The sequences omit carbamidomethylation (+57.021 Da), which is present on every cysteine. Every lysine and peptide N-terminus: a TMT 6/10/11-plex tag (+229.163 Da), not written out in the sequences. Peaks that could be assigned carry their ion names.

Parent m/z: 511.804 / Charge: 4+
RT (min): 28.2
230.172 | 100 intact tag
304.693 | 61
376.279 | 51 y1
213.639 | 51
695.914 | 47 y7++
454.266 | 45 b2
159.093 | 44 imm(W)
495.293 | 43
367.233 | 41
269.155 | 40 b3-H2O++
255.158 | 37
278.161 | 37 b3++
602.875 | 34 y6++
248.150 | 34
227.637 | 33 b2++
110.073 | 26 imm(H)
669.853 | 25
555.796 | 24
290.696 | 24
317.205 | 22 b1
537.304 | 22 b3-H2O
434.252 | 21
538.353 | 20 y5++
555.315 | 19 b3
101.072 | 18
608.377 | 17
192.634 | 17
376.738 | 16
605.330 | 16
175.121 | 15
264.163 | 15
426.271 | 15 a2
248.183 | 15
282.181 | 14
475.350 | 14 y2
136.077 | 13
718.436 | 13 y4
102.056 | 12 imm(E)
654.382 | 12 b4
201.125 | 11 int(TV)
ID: SHTVWEKENVK
How sure: 99%
Mods: only the fixed ones; Share of listed intensity explained: 54%; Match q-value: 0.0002; Neutral mass: 2043.187 Da; Order taken from the database: E8-N9

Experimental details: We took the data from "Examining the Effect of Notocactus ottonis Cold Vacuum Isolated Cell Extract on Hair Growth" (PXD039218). Experimental condition: organism: Mus musculus; material: skin; treatment: vehicle (propylene glycol, ethanol, water); time: 1 week; fraction: 4. Proteins were proteolysed with trypsin. Acquired on Q Exactive with HCD.